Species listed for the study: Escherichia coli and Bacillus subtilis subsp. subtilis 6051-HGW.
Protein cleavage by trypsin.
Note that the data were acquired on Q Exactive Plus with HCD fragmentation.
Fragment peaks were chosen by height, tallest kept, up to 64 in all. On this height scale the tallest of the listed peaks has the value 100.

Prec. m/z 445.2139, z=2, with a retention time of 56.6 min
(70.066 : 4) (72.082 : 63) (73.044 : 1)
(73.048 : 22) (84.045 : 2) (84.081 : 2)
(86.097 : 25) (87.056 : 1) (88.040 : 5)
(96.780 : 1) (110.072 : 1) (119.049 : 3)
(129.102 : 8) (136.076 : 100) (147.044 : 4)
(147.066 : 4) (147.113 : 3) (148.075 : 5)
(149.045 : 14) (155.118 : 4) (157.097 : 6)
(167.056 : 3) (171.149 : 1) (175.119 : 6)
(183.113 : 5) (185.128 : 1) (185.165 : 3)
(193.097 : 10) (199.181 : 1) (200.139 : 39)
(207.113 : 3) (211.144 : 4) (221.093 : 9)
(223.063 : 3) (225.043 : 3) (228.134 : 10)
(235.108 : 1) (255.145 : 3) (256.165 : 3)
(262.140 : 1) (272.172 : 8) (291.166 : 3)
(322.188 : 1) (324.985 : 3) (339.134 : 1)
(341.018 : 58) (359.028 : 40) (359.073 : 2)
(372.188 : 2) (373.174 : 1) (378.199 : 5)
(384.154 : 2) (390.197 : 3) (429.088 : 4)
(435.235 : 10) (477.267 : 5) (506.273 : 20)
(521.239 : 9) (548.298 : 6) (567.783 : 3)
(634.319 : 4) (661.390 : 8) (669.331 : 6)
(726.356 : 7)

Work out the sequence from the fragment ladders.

The precursor, m/z 445.2139 with charge state 2+, has neutral mass 888.413 Da.

y ions, from the C-terminus, starting at water plus a proton (19.018):
y1 175.119: +156.101 = R
y2 272.172: +97.053 = P
y3 435.235: +163.063 = Y
y4 506.273: +71.038 = A
y5 669.331: +163.058 = Y
y6 726.356: +57.025 = G
What remains between the final y ion and the whole peptide (MH+)? 163.06 = Y

b series from the N-terminal end, starting value H+ (1.007):
b2 221.093: +220.086 = a gap that could be G + Y
b3 384.154: +163.061 = Y

So the match is YGYAYPR, and its mass works out to 888.413 Da.

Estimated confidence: confident
Peaks accounted for: Y immonium at 136.076, y4 at 506.273, y3 at 435.235, a2 at 193.097, b2 at 221.093, y2 at 272.172, y6 at 726.356, y5 at 669.331, y1 at 175.119, P immonium at 70.066, y2-NH3 at 255.145, b3 at 384.154
Probable co-eluting peptide: VGVIMQDK (2+), giving y1 at 147.113, b2 at 157.097, b3 at 256.165, y2 at 262.140, y3 at 390.197, y4 at 521.239, y5 at 634.319